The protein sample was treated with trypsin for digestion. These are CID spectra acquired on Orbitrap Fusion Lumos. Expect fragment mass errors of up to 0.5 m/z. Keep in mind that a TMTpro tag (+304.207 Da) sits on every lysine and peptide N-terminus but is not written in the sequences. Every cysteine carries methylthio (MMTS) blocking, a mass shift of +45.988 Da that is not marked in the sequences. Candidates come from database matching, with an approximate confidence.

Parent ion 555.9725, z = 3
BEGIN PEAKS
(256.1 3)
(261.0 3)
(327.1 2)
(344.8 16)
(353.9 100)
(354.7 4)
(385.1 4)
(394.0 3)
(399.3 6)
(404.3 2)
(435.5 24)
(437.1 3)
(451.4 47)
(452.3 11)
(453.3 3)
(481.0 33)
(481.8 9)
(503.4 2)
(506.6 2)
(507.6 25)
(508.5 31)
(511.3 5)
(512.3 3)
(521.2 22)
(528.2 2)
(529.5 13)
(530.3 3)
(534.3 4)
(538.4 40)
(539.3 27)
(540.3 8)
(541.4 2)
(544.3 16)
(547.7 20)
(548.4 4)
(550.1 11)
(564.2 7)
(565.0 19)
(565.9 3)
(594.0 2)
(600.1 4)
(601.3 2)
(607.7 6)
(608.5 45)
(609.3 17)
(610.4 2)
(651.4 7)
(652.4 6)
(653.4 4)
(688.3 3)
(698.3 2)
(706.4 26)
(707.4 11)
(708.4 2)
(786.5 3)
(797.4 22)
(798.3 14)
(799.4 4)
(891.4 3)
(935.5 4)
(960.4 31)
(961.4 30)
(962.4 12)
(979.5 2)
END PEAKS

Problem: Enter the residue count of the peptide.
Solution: It contains 9 residues.

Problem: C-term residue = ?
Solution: Lysine, K.

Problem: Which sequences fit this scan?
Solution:
1. MCLVYPASK (confident)

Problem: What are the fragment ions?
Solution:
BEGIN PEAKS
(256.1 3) [?]
(261.0 3) [?]
(327.1 2) [?]
(344.8 16) [y4-H2O 2+]
(353.9 100) [y4 2+]
(354.7 4) [?]
(385.1 4) [?]
(394.0 3) [?]
(399.3 6) [b4 2+]
(404.3 2) [?]
(435.5 24) [y5 2+]
(437.1 3) [?]
(451.4 47) [y1]
(452.3 11) [y1 isotope]
(453.3 3) [?]
(481.0 33) [b5 2+]
(481.8 9) [?]
(503.4 2) [?]
(506.6 2) [?]
(507.6 25) [?]
(508.5 31) [?]
(511.3 5) [?]
(512.3 3) [?]
(521.2 22) [?]
(528.2 2) [?]
(529.5 13) [b6 2+]
(530.3 3) [?]
(534.3 4) [?]
(538.4 40) [y2]
(539.3 27) [?]
(540.3 8) [?]
(541.4 2) [?]
(544.3 16) [?]
(547.7 20) [?]
(548.4 4) [?]
(550.1 11) [precursor-H2O 3+]
(564.2 7) [?]
(565.0 19) [b7 2+]
(565.9 3) [?]
(594.0 2) [?]
(600.1 4) [?]
(601.3 2) [?]
(607.7 6) [?]
(608.5 45) [b8 2+]
(609.3 17) [y3]
(610.4 2) [y3 isotope]
(651.4 7) [?]
(652.4 6) [?]
(653.4 4) [?]
(688.3 3) [?]
(698.3 2) [b3]
(706.4 26) [y4]
(707.4 11) [y4 isotope]
(708.4 2) [?]
(786.5 3) [?]
(797.4 22) [b4]
(798.3 14) [b4 isotope]
(799.4 4) [?]
(891.4 3) [?]
(935.5 4) [?]
(960.4 31) [b5]
(961.4 30) [?]
(962.4 12) [?]
(979.5 2) [?]
END PEAKS

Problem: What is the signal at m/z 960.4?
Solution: The ion observed at m/z 960.4 is b5. It represents the first 5 residues (MCLVY), charge 1+.

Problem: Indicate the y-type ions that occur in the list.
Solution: y1, y2, y3, y4 and y5.

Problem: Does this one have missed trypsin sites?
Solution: It has none.

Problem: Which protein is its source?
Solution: Cytoskeleton-associated protein 5 (CKAP5, Q14008), residues 1316 to 1324.